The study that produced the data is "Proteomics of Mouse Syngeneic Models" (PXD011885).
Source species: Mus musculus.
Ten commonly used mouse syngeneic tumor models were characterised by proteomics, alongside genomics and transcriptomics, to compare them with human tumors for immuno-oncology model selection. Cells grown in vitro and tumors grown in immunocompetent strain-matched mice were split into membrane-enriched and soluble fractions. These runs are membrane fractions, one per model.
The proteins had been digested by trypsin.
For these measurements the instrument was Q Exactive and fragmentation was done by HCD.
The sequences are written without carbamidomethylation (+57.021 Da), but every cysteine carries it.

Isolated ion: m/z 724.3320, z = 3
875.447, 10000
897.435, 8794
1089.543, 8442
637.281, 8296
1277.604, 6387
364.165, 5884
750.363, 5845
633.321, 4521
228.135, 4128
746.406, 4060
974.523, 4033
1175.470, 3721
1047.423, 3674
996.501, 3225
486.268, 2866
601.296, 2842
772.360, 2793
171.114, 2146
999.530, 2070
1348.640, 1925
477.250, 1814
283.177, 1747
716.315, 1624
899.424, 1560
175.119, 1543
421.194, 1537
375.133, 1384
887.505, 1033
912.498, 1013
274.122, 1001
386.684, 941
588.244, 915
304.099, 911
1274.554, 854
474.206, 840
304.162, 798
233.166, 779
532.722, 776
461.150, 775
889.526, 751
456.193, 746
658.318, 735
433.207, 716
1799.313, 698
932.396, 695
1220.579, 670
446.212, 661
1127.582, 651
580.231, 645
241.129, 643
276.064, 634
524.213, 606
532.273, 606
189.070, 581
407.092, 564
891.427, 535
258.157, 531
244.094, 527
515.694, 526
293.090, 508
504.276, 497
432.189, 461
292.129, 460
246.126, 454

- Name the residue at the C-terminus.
  Lysine (K)

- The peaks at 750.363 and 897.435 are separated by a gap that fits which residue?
  The spacing of 147.072 matches phenylalanine (F), whose residue mass is 147.068.

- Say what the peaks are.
  364.165 [y3 +CGK]; 477.250 [y4 +I]; 637.281 [y5 +C]; 750.363 [y6 +I]; 897.435 [y7 +F]; 996.501 [y8 +V]; 258.157 [b2 +TR]; 486.268 [b4 +LD]; 601.296 [b5 +N[+0.9840]]; 658.318 [b6 +G]; 772.360 [b7 +N]; 386.684 [b7++]; 932.396 [b8 +C]; 1047.423 [b9 +D]; 524.213 [b9++]; 1175.470 [b10 +Q]; 588.244 [b10++]; 1274.554 [b11 +V]; 241.129 [b2-NH3]; 515.694 [b9-NH3++]; 228.135 [int. QV]; 244.094 [int. DQ]; 246.126 [int. IC-CO]; 274.122 [int. IC]; 276.064 [int. CD]; 421.194 [int. FIC]

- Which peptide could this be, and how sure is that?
  TRLDN[+0.9840]GNCDQVFICICGK
Match probability: 99%